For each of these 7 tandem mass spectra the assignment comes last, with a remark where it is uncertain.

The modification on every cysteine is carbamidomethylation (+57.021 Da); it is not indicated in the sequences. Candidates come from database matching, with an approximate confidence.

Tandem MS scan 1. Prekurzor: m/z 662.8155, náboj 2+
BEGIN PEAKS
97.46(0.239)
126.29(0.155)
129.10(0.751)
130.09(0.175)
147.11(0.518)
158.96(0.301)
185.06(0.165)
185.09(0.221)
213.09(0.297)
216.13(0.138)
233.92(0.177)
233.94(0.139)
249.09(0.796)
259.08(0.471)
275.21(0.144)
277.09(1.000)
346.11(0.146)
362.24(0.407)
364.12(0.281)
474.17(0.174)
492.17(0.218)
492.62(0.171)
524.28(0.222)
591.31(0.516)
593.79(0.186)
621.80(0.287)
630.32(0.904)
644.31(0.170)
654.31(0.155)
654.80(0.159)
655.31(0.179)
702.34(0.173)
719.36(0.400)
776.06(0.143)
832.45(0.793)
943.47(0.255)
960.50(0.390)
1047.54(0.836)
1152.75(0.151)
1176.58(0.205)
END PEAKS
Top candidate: M[Oxidation]ESQLQNDSKK via the M+1 peak
Chance of being right: 99%
Formula: C52H90N16O22S | Source protein: Structural maintenance of chromosomes protein 4 (SMC4, Q9NTJ3)
Annotated peaks: 129.10 (y(1)-H2O); 130.09 (y(1)-NH3); 147.11 (y(1)); 213.09 (b(2)-CH4SO); 216.13 (internal SK); 249.09 (a(2)); 259.08 (b(2)-H2O); 275.21 (y(2)); 277.09 (b(2)); 346.11 (b(3)-H2O); 362.24 (y(3)); 364.12 (b(3)); 474.17 (b(4)-H2O); 492.17 (b(4)); 524.28 (y(9)^2); 591.31 (y(5)); 630.32 (precursor-CH4SO^2); 702.34 (y(6)-NH3); 719.36 (y(6)); 832.45 (y(7)); 943.47 (y(8)-NH3); 960.50 (y(8)); 1047.54 (y(9)); 1176.58 (y(10))

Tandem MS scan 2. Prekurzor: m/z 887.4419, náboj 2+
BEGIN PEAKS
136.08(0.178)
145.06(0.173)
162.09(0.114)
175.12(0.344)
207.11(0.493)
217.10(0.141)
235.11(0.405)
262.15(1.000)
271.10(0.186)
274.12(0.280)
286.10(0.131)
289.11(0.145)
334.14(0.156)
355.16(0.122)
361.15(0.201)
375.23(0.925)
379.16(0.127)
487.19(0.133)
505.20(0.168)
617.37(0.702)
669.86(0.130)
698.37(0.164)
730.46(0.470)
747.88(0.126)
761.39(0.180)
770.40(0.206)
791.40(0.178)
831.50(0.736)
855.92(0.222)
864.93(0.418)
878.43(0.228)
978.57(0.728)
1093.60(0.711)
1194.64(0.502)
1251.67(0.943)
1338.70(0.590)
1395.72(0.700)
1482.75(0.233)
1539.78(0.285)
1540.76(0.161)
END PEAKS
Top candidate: unassigned

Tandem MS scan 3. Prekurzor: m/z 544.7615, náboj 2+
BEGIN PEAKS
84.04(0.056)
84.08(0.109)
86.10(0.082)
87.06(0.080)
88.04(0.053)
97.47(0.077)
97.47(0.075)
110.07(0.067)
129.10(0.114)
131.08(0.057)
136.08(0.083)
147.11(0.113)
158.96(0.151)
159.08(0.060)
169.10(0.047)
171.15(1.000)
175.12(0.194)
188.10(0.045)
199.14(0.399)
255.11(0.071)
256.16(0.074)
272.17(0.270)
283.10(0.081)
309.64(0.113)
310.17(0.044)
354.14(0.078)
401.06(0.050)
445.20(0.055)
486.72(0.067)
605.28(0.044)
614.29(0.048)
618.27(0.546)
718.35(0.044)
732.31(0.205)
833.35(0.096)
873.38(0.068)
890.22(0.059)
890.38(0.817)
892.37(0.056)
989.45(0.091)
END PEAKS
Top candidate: VVGTNPCADR
Chance of being right: 99%
Formula: C43H73N15O16S | Precursor error: +0.4 ppm | Source protein: Low-density lipoprotein receptor-related protein 5 (LRP5, O75197)
Annotated peaks: 87.06 (imm(N)); 88.04 (imm(D)); 131.08 (internal GT-CO); 159.08 (internal GT); 171.15 (a(2)); 175.12 (y(1)); 199.14 (b(2)); 256.16 (b(3)); 309.64 (y(5)^2); 618.27 (y(5)); 732.31 (y(6)); 890.38 (y(8)); 989.45 (y(9))

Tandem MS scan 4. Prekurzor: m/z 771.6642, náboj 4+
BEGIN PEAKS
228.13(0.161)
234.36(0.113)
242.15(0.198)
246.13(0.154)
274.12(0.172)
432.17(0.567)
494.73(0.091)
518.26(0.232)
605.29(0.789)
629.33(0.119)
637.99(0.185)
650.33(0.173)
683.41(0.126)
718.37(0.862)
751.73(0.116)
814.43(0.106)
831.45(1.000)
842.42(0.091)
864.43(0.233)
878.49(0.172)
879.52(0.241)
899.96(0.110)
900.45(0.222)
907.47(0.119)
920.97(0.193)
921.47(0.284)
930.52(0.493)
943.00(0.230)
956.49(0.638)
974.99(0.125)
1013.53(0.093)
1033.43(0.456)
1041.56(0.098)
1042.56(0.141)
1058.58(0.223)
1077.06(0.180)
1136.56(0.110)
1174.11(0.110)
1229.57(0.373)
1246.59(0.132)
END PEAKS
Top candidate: unknown

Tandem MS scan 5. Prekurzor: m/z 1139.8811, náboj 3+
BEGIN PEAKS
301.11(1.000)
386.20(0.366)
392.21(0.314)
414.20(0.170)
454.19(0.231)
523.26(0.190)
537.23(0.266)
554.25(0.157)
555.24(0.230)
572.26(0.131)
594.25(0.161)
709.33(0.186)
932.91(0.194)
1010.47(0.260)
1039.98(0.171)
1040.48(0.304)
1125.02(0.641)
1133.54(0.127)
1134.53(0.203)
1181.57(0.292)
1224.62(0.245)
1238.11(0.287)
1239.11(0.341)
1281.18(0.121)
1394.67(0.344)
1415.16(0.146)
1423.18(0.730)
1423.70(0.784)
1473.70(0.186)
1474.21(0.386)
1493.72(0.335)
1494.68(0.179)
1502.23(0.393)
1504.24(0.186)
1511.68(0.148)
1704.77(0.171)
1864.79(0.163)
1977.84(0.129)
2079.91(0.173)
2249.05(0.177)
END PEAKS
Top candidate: GENLGTGPTDLIGLTICGHNCLLTAEWMSASK via the M+1 peak
Chance of being right: 99%
Formula: C145H234N40O49S3 | Source protein: Exocyst complex component 2 (EXOC2, Q96KP1)
Annotated peaks: 301.11 (b(3)); 386.20 (a(4)); 392.21 (y(4)); 414.20 (b(4)); 454.19 (b(5)-NH3); 523.26 (y(5)); 554.25 (b(6)-H2O); 555.24 (b(6)-NH3); 572.26 (b(6)); 709.33 (y(6)); 932.91 (y(16)^2); 1010.47 (y(9)); 1039.98 (y(18)^2); 1040.48 (y(18)^2 13C); 1125.02 (y(20)^2); 1133.54 (precursor-H2O^3); 1181.57 (y(21)^2); 1238.11 (y(22)^2); 1394.67 (y(25)^2); 1423.18 (y(26)^2); 1423.70 (y(26)^2 13C); 1473.70 (y(27)^2); 1474.21 (y(27)^2 13C); 1502.23 (y(28)^2); 1704.77 (y(15)); 1864.79 (y(16)); 2249.05 (y(20))

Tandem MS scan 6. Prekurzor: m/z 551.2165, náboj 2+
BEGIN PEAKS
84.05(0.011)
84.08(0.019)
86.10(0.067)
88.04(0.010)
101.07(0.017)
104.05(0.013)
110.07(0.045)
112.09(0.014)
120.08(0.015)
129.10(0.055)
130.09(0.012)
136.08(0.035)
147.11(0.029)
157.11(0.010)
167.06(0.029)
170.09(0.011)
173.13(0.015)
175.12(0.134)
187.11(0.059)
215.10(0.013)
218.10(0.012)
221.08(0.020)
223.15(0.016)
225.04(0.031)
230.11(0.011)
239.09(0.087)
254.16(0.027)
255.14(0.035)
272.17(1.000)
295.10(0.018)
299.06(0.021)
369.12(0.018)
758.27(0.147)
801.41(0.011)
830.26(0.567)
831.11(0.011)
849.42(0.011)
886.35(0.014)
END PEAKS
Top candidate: unidentified

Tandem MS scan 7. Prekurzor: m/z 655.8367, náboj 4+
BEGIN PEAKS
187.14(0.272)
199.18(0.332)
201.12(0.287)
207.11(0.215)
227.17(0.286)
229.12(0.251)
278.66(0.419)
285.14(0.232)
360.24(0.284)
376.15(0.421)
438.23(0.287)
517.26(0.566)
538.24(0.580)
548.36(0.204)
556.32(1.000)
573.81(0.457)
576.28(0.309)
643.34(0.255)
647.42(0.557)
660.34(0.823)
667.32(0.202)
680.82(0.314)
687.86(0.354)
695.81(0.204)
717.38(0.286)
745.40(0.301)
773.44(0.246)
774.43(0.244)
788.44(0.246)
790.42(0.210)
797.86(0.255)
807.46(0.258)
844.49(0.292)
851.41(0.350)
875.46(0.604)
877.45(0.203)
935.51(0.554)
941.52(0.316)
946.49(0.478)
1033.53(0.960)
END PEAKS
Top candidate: LLLHAVCQYM[Oxidation]DLISASADLEGKR via the M+1 peak
Chance of being right: 99%
Formula: C113H187N31O36S2 | Source protein: R3H domain-containing protein 4 (R3HDM4, Q96D70)
Annotated peaks: 199.18 (a(2)); 201.12 (internal IS); 227.17 (b(2)); 229.12 (internal DL); 360.24 (y(3)); 376.15 (internal M[Oxidation]DL); 438.23 (y(8)^2); 517.26 (y(10)^2); 548.36 (b(5)); 573.81 (y(11)^2); 647.42 (b(6)); 680.82 (b(11)^2); 687.86 (y(13)^2); 717.38 (y(6)); 788.44 (y(7)); 807.46 (b(7)); 875.46 (y(8)); 935.51 (b(8)); 946.49 (y(9)); 1033.53 (y(10))

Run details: Source organism: Homo sapiens. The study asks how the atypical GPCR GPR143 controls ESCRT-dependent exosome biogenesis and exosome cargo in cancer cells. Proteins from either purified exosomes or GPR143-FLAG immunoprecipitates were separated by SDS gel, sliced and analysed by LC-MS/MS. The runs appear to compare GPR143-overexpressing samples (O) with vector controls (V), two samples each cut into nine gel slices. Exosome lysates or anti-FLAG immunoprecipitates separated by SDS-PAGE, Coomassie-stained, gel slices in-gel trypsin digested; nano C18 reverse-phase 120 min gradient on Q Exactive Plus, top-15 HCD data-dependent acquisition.